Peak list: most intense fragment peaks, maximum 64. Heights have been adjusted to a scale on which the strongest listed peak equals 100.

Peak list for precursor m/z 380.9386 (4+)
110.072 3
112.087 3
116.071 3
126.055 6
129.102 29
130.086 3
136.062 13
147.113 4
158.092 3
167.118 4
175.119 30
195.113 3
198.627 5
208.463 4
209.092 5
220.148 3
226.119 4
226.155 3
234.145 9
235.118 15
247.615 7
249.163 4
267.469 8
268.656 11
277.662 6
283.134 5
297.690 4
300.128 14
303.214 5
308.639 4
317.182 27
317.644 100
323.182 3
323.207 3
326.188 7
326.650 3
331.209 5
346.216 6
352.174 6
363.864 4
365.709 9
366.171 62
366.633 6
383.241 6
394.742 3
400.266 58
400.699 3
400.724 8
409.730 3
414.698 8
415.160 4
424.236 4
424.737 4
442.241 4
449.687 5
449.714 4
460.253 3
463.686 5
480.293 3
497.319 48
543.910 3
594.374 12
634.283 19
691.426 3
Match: unknown

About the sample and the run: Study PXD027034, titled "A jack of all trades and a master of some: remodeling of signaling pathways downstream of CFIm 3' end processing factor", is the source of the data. Organism(s): Homo sapiens. Recorded for this sample: material: cultured cells (cell line). Which instrument? Q Exactive HF.